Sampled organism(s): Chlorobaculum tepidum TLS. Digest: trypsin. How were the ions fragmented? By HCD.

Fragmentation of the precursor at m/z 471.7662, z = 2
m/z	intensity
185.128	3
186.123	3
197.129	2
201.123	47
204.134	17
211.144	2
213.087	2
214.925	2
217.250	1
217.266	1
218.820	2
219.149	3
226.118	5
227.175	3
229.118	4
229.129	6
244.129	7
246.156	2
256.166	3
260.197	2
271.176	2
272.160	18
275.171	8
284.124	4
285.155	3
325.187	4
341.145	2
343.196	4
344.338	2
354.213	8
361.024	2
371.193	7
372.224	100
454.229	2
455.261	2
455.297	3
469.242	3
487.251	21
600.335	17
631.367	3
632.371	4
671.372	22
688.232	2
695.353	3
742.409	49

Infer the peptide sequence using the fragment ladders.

The neutral mass of the precursor (m/z 471.7662, 2+) is 941.518 Da.

Start at 19.018 (water plus a proton) and follow the y series from the C-terminus:
y2 204.134: +185.116 = a gap (could be G + K, in either order)
y3 275.171: +71.037 = A
y4 372.224: +97.053 = P
y5 487.251: +115.027 = D
y6 600.335: +113.084 = L/I
y7 671.372: +71.037 = A
y8 742.409: +71.037 = A
Interval from the last y ion to the full peptide (MH+): 200.12 = a gap (could be L/I + S, or T + V, in either order)

b ladder from the N-terminus, baseline proton = 1.007:
b2 201.123: +200.116 = a gap (could be L/I + S, or T + V, in either order)
b3 272.160: +71.037 = A
b4 343.196: +71.036 = A

Result: [200.116 Da]AALDPA[185.116 Da], incomplete where a mass is shown. L stands for leucine or isoleucine, which have the same mass.

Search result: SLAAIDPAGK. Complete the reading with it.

200.116: SL, 200.116 by calculation
185.116: GK, 185.116 by calculation
Total: 941.518 Da calculated, 941.518 Da from the precursor.

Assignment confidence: 0.99
Identified fragments: 185.13 internal LA; 186.12 y2-H2O; 201.12 b2; 204.13 y2; 213.09 internal DP; 226.12 internal PAG; 229.12 internal ID; 244.13 y5++; 256.17 internal LAA; 272.16 b3; 275.17 y3; 284.12 internal DPA; 325.19 b4-H2O; 341.15 internal DPAG; 343.20 b4; 354.21 y4-H2O; 371.19 internal AAID; 372.22 y4; 469.24 y5-H2O; 487.25 y5; 600.34 y6; 671.37 y7; 742.41 y8